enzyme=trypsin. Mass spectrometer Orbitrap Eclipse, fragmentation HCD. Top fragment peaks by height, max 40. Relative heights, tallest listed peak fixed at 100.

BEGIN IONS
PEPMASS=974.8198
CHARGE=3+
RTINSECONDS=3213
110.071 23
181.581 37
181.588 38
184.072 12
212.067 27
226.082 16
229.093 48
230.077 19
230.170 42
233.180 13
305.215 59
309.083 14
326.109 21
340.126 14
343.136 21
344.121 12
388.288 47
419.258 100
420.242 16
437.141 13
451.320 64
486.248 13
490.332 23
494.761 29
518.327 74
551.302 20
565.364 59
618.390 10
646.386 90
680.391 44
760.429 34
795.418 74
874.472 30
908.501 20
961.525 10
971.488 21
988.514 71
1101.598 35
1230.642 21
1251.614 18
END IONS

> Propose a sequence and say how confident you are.
[+304.2071]-NVQNNNIENNNVDNNIDDNK[+304.2071]
ID confidence: 0.99
Competing matches: none

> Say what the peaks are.
y1 = 451.320 | y2 = 565.364 | y3 = 680.391 | y4 = 795.418 | y5 = 908.501 | y8 = 1251.614 | b1 = 419.258 | b2 = 518.327 | b3 = 646.386 | b4 = 760.429 | b5 = 874.472 | b6 = 988.514 | b7 = 1101.598 | b8 = 1230.642 | b6-17 = 971.488 | a2 = 490.332 | a3 = 618.390 | int NN = 229.093 | int DN = 230.077 | int NNN = 343.136 | int DNN = 344.121 | intact tag = 305.215

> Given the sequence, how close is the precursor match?
The expected m/z is 974.8193, making the error +0.5 ppm.

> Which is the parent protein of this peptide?
Uncharacterized protein (PF3D7_0608900, C6KST6), residues 124 to 143.

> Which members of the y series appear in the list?
y1, y2, y3, y4, y5 and y8.